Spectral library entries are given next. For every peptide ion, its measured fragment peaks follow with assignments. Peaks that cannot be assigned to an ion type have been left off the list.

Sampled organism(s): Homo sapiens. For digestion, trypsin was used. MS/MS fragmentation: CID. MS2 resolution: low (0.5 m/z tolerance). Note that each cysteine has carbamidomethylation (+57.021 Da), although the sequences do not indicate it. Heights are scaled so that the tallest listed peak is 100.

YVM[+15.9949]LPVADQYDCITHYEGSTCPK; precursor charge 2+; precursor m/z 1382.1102
649.30;25% y6
778.31;13% y7
790.37;14% b7
941.42;35% y8
942.33;20% y8 13C
1078.50;21% y9
1079.50;18% y9 13C
1121.30;100% y19++
1177.92;30% y20++
1179.46;47% y10 or b10-NH3
1292.60;14% y11
1311.49;14% b11
1452.56;50% y12
1453.63;33% y12 13C
1567.61;20% y13
1568.53;18% y13 13C
1804.78;16% b15-H2O
1841.65;24% y15-NH3
1842.75;18% y15-NH3 13C
1858.66;19% y15
1859.68;27% y15 13C
Posterior probability: 0.99